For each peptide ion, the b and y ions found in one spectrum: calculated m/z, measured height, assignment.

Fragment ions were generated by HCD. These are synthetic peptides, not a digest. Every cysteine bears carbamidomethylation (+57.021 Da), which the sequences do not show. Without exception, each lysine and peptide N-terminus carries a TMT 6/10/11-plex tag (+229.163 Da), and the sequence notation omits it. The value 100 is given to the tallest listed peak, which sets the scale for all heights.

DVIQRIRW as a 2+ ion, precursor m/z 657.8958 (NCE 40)
205.10	12	y1
345.20	100	b1
361.20	9	y2
421.26	28	b5^2+
444.27	45	b2
474.28	9	y3
477.80	7	b6^2+
485.80	48	y7^2+
555.85	67	b7^2+
557.35	45	b3
630.38	3	y4
685.41	17	b4
758.44	2	y5
841.51	3	b5
871.53	3	y6
970.59	7	y7

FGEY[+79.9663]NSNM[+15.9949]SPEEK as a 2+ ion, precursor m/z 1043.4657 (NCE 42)
376.28	72	y1
377.24	52	b1
434.26	30	b2
505.32	47	y2
563.30	61	b3
634.36	8	y3
731.41	100	y4
806.33	13	b4
818.45	31	y5
920.38	14	b5
965.48	2	y6
1007.41	6	b6
1121.45	18	b7

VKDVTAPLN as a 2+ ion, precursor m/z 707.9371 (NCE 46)
133.06	15	y1
246.14	17	y2
329.24	19	b1
343.20	12	y3
450.80	46	b4^2+
501.32	73	b5^2+
536.84	15	b6^2+
585.37	4	b7^2+
686.50	10	b2
801.52	100	b3
900.59	19	b4
1001.64	21	b5
1072.68	6	b6

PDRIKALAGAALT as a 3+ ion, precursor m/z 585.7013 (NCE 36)
120.07	17	y1
233.15	10	y2
442.25	5	b2
534.85	1	b5^2+
570.37	3	b6^2+
626.91	5	b7^2+
657.43	3	y11^2+
662.43	6	b8^2+
690.94	24	b9^2+
726.46	87	b10^2+
761.98	100	b11^2+
818.52	8	b12^2+

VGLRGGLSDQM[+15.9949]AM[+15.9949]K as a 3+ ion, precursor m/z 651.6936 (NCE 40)
297.68	1	y3^2+
328.23	6	b4^2+
329.24	8	b1
356.74	1	b5^2+
376.28	22	y1
385.25	2	b6^2+
386.26	5	b2
441.79	2	b7^2+
485.31	4	b8^2+
499.34	6	b3
523.31	3	y2
542.82	100	b9^2+
594.35	5	y3
606.85	21	b10^2+
680.37	3	b11^2+
715.88	1	b12^2+
969.60	1	b8
1084.63	16	b9
1212.69	4	b10

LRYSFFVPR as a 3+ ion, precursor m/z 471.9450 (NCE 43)
136.59	2	y2^2+
175.12	95	y1
250.18	40	b2^2+
272.17	100	y2
331.71	7	b3^2+
343.25	37	b1
371.24	43	y3
375.23	28	b4^2+
448.76	43	b5^2+
499.36	2	b2
518.31	84	y4
522.30	46	b6^2+
536.29	6	y8^2+
571.83	9	b7^2+
665.38	31	y5
749.45	6	b4
752.41	30	y6
896.52	14	b5
915.47	20	y7
1043.59	9	b6

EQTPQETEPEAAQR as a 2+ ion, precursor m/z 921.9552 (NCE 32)
175.12	30	y1
303.18	5	y2
359.21	50	b1
374.21	8	y3
445.25	45	y4
487.27	57	b2
588.32	100	b3
628.30	6	y11^2+
671.35	88	y6
678.82	2	y12^2+
800.39	9	y7
813.43	12	b5
901.44	28	y8
942.47	23	b6
1030.48	9	y9
1043.52	12	b7
1158.54	4	y10
1172.56	51	b8
1255.59	81	y11
1356.64	17	y12
1398.66	12	b10
1469.70	5	b11
1484.70	13	y13
1540.73	4	b12
1668.79	6	b13

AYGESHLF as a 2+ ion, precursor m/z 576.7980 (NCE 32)
166.09	3	y1
279.17	6	y2
301.21	3	b1
416.23	3	y3
437.72	65	b6^2+
464.27	2	b2
494.26	13	b7^2+
503.26	9	y4
521.29	4	b3
650.33	30	b4
737.37	100	b5
852.39	1	y7
874.43	17	b6

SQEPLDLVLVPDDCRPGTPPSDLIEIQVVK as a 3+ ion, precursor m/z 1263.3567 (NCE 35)
317.20	18	b1
376.28	82	y1
445.26	29	b2
475.34	35	y2
574.30	82	b3
574.41	18	y3
671.36	6	b4
702.47	24	y4
783.97	12	y12^2+
784.44	18	b5
815.56	18	y5
899.47	100	b6
944.60	12	y6
984.01	12	b15^2+
1012.55	35	b7
1069.60	88	y17^2+
1111.62	59	b8
1127.11	35	y18^2+
1170.77	29	y8
1224.70	59	b9
1233.15	53	y20^2+
1282.68	18	y21^2+
1309.65	24	b22^2+
1323.77	65	b10
1339.23	18	y22^2+
1388.76	12	y23^2+
1445.30	29	y24^2+
1487.26	6	b25^2+
1535.85	12	b12
1566.93	24	y12
1607.88	24	y27^2+
1650.88	18	b13
1822.05	6	y15

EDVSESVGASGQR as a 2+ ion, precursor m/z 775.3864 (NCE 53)
175.12	33	y1
303.18	2	y2
359.21	27	b1
360.20	5	y3
447.23	4	y4
474.24	100	b2
518.27	2	y5
573.31	24	b3
575.29	4	y6
660.34	18	b4
674.36	2	y7
789.38	18	b5
876.41	11	b6